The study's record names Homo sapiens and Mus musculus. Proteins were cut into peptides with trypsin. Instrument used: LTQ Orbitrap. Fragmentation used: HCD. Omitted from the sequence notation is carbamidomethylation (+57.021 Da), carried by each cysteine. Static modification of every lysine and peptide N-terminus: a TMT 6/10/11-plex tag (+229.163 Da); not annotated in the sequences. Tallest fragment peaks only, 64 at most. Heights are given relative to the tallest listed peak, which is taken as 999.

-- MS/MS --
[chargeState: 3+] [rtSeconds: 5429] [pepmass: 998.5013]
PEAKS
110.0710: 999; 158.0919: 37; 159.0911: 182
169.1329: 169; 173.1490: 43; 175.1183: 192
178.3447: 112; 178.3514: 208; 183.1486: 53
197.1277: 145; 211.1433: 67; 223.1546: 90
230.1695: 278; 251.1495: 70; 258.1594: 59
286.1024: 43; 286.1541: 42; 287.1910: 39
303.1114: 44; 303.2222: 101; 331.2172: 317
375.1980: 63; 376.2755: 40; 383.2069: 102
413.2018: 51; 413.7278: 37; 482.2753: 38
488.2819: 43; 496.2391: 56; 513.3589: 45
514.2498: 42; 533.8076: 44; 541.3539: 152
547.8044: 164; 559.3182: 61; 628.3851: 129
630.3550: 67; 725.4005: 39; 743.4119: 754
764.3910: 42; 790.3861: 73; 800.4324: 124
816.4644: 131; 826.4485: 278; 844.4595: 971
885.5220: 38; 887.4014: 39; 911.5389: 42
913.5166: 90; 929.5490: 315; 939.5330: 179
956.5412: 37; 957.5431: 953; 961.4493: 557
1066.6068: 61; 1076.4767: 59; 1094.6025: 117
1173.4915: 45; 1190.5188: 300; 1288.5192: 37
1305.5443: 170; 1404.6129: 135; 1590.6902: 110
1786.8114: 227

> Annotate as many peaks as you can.
y1 +R (175.1183); y3 +AE (375.1980); y4 +L (488.2819); y5 +A (559.3182); y6 +A (630.3550); y7 +C (790.3861); y9 +GN (961.4493); y10 +D (1076.4767); y11 +N (1190.5188); y12 +D (1305.5443); y13 +V (1404.6129); y14 +W (1590.6902); y16 +PV (1786.8114); b1 +T (331.2172); b3 +PL (541.3539); b4 +S (628.3851); b5 +D (743.4119); b6 +T (844.4595); b7 +L (957.5431); b8 +H (1094.6025); b8++ (547.8044); y1-NH3 (158.0919); y8-NH3 (887.4014); y11-NH3 (1173.4915); y12-NH3 (1288.5192); b5-H2O (725.4005); b6-H2O (826.4485); b7-H2O (939.5330); a1 (303.2222); a3 (513.3589); a6 (816.4644); a7 (929.5490); a8 (1066.6068); int. PV-CO (169.1329); int. PL-CO (183.1486); int. PV (197.1277); int. PL (211.1433); int. LH-CO (223.1546); int. LH (251.1495); int. VW-CO (258.1594); int. VW (286.1541); int. CAA (303.1114); int. PVW (383.2069); int. PLSD (413.2018); int. PVWV (482.2753); int. PLSDT (514.2498); H immonium (110.0710); W immonium (159.0911); whole tag (230.1695)

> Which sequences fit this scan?
TPLSDTLHLPVWVDNDGNCAALAER
Certainty: secure, 99%
Other candidates: -

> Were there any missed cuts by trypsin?
Count: 0.

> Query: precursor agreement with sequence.
Compared with the calculated m/z (998.5045), the error amounts to -3.2 ppm.